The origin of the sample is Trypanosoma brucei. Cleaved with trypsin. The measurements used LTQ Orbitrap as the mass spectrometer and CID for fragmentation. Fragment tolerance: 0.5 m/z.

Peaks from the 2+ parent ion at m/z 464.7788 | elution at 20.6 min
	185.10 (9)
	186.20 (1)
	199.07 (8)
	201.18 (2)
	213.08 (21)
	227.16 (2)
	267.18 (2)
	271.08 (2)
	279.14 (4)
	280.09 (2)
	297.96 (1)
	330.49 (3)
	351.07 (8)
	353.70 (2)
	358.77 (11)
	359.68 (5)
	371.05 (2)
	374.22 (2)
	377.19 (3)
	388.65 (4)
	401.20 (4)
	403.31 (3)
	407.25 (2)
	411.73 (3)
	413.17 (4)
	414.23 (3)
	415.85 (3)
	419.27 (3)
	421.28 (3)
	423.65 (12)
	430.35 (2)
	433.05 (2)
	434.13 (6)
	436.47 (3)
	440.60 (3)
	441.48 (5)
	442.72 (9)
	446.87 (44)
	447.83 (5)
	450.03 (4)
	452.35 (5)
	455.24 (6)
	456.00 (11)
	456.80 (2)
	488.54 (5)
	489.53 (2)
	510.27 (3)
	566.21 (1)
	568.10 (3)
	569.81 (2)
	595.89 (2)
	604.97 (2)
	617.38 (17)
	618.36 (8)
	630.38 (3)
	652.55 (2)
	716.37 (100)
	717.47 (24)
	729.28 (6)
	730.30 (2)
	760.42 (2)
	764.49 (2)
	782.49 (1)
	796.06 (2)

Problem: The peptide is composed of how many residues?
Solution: The peptide has 8 residues.

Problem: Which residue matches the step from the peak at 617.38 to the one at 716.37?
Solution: A gap of 98.99 fits valine (V), residue mass 99.07.

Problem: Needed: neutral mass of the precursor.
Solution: In daltons, 927.543, from (m/z − 1.00728) × 2.

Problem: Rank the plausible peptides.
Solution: VLVENNIK
Confidence: 95%

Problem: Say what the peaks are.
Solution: 185.10 is a2, 213.08 is b2, 358.77 is y6++, 374.22 is y3, 441.48 is b4, 456.00 is parent-H2O++, 617.38 is y5, 618.36 is y5 isotope, 716.37 is y6, 717.47 is y6 isotope, 764.49 is b7-H2O

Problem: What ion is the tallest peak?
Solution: Assignment for m/z 716.37: y6, i.e. the last 6 residues (VENNIK), charge 1+.